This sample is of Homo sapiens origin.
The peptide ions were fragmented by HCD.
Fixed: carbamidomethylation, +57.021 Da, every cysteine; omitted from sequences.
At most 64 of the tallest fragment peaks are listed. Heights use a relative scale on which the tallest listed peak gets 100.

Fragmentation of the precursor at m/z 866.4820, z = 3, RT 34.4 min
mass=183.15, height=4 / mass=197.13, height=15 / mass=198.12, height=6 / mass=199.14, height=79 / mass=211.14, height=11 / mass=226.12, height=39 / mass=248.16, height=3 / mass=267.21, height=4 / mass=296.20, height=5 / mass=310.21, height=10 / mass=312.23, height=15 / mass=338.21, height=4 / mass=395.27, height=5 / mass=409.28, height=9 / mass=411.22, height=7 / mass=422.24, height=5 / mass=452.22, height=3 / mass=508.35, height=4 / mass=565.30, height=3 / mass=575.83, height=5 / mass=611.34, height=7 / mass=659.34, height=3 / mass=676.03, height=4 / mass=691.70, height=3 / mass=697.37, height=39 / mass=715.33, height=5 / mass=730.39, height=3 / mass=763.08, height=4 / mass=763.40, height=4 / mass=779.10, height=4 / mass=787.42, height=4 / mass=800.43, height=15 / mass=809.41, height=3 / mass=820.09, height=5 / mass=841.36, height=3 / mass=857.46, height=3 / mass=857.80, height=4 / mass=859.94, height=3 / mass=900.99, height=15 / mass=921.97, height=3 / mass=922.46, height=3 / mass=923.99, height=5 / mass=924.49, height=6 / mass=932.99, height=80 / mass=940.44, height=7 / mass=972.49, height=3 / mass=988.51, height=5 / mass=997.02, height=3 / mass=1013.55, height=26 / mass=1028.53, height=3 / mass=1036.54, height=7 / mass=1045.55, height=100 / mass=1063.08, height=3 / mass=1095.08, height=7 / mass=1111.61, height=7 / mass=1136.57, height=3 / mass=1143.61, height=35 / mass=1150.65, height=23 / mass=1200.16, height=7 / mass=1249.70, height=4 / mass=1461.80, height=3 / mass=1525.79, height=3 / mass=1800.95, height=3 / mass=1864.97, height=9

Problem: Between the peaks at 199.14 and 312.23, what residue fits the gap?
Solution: The match is leucine or isoleucine (L/I): gap 113.09, residue mass 113.08.

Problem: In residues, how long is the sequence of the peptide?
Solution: It contains 23 residues.

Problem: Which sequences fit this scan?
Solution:
1) VVLPVPQPEIM(+15.99)EVPKAKDTVYTK, probability 99%

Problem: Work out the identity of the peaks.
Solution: 1045.55 y18++; 932.99 y16++; 199.14 b2+; 226.12 int PQ; 1143.61 y20++; 1013.55 y18-CH4SO++; 1150.65 y10+; 900.99 y16-CH4SO++; 197.13 int PV; 800.43 y21+++; 312.23 b3+; 211.14 int LP; 310.21 int VLP; 409.28 b4+; 1864.97 y16+; 1111.61 y20-CH4SO++; 1095.08 y19++; 611.34 y5+; 411.22 y3+; 1200.16 y21++; 1036.54 y18-H2O++; 924.49 y16-H2O++ iso1; 198.12 int PQ-CO; 422.24 int PVPQ; 988.51 y17-NH3++; 575.83 y10++; 923.99 y16-H2O++; 508.35 b5+; 183.15 int LP-CO; 763.40 y13++; 1525.79 y13+; 248.16 y2+; 565.30 int PQPEI; 997.02 y17++; 1461.80 y13-CH4SO+; 1063.08 y19-CH4SO++; 452.22 int PQPE